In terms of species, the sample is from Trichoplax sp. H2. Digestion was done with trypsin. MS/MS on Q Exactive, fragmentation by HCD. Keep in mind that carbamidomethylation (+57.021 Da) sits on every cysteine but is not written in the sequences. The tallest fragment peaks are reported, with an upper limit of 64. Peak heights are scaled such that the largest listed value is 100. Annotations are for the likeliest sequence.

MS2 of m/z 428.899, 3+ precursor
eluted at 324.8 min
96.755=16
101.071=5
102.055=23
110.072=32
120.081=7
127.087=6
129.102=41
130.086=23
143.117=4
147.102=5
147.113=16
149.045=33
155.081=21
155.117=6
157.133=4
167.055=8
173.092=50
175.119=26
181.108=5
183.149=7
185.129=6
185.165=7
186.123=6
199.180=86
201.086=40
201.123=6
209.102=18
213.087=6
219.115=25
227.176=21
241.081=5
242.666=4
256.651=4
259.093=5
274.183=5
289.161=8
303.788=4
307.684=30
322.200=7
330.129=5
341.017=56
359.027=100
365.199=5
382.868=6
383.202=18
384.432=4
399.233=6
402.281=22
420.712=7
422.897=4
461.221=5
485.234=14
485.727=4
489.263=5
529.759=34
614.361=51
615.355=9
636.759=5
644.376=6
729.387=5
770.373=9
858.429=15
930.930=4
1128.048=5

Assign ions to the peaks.
* 175.119 = y1
* 274.183 = y2
* 402.281 = y3
* 614.361 = y5
* 307.684 = y5++
* 729.387 = y6
* 365.199 = y6++
* 858.429 = y7
* 529.759 = y9++
* 227.176 = b2
* 420.712 = y7-H2O++
* 485.234 = y8-H2O++
* 485.727 = y8-NH3++
* 199.180 = a2
* 422.897 = precursor-H2O+++
* 330.129 = AEE internal
* 102.055 = E immonium

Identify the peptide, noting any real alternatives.
LLAEEDPDKVR (very high)

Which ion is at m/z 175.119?
That's y1 at m/z 175.119, in other words the last residue (R), charge 1+.

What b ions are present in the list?
b2.